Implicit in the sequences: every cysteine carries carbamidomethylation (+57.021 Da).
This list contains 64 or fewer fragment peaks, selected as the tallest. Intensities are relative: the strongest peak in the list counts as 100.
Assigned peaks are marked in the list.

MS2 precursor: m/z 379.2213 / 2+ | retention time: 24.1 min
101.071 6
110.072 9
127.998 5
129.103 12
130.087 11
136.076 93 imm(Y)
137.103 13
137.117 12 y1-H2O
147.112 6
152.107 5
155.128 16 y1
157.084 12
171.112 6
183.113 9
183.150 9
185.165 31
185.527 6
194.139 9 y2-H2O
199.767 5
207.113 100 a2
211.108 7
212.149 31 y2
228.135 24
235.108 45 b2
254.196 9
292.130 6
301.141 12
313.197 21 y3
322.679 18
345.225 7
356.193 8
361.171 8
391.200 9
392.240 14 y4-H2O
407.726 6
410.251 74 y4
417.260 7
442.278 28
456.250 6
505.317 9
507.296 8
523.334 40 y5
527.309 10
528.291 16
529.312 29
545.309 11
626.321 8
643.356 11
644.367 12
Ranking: {"AYLPTGK(+8)": 0.99}
Chemical formula: C29[13C]6H56N6[15N]2O10 | Calculated monoisotopic mass: 756.4261 Da | Mass error: +2.5 ppm | Precursor neutral mass: 756.428 Da | Stretches of unproven order: A1-Y2

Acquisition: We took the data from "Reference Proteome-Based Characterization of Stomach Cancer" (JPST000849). Sample from Homo sapiens. Sample details: strain: SNU-5; material: cells; health: stomach cancer; fraction: fraction 7. The proteins underwent trypsin digestion. How were the spectra acquired? On Q Exactive, using HCD.